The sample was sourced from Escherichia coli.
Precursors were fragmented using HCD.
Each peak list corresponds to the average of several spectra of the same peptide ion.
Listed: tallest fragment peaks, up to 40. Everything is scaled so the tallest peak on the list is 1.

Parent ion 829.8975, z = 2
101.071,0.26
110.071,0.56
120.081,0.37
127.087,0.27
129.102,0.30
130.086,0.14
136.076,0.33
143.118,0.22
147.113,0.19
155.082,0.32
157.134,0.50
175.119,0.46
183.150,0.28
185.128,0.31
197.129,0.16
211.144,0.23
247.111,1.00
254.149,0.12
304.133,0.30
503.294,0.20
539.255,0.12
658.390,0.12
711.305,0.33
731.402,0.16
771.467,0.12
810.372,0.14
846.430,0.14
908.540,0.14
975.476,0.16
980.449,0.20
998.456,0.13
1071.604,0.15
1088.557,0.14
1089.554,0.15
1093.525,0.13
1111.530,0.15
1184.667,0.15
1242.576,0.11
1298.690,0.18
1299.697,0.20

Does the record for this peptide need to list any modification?
No, none.

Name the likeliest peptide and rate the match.
HSTGGVGDVTSLMLGPM
Confidence: 0.99

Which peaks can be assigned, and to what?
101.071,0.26 ?
110.071,0.56 immonium H
120.081,0.37 ?
127.087,0.27 ?
129.102,0.30 ?
130.086,0.14 ?
136.076,0.33 ?
143.118,0.22 ?
147.113,0.19 ?
155.082,0.32 ?
157.134,0.50 ?
175.119,0.46 ?
183.150,0.28 ?
185.128,0.31 ?
197.129,0.16 ?
211.144,0.23 ?
247.111,1.00 y_2
254.149,0.12 ?
304.133,0.30 y_3
503.294,0.20 ?
539.255,0.12 b_6
658.390,0.12 ?
711.305,0.33 b_8
731.402,0.16 ?
771.467,0.12 ?
810.372,0.14 b_9
846.430,0.14 ?
908.540,0.14 ?
975.476,0.16 ?
980.449,0.20 b_11-H2O
998.456,0.13 b_11
1071.604,0.15 ?
1088.557,0.14 ?
1089.554,0.15 ?
1093.525,0.13 b_12-H2O
1111.530,0.15 b_12
1184.667,0.15 ?
1242.576,0.11 b_13
1298.690,0.18 ?
1299.697,0.20 ?

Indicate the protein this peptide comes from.
Thymidine phosphorylase (deoA, P07650), residues 85 to 101.

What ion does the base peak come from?
Identity of m/z 247.111: y_2 - the last 2 residues (PM), charge 1+.

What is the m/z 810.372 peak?
The peak at m/z 810.372 belongs to b_9, i.e. the first 9 residues (HSTGGVGDV), charge 1+.